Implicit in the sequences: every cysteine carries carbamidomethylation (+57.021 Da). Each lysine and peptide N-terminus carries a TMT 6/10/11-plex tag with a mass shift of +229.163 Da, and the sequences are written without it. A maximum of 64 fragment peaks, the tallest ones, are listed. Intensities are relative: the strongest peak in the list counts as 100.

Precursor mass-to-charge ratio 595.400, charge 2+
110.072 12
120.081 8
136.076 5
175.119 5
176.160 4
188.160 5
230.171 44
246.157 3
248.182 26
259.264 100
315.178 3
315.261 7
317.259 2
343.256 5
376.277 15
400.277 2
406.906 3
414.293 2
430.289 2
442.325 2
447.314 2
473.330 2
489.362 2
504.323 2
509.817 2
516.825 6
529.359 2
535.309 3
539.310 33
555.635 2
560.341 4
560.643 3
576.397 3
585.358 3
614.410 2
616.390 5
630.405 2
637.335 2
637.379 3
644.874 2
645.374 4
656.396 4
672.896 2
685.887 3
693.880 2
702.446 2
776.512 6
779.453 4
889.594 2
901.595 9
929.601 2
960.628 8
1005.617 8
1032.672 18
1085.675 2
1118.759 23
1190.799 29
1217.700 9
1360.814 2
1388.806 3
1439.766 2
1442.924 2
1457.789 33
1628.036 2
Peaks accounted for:
y1 +K 376.277
y2 +I 489.362
y3 +S 576.397
y6 +VTI 889.594
b2 +AV 400.277
b4 +TI 614.410
a3 473.330
cleaved tag 230.171
Ranking:
* AVTISIK, 90%
Calculated mass: 1188.7848 Da
Intensity explained: 14%
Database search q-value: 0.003
Source protein: Aliphatic sulfonates import ATP-binding protein SsuB (ssuB, P97027)
Residues: 2-8
Species: Bacillus subtilis
Observed mass: 1188.785 Da

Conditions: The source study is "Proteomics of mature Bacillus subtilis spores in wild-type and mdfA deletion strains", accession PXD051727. The sample was prepared from Bacillus subtilis PY79. Experimental condition: strain: PY79; material: mature spores; extract: high pH reversed-phase peptide fraction; fraction: 7. The digestion used trypsin. Instrument of acquisition: Orbitrap Fusion.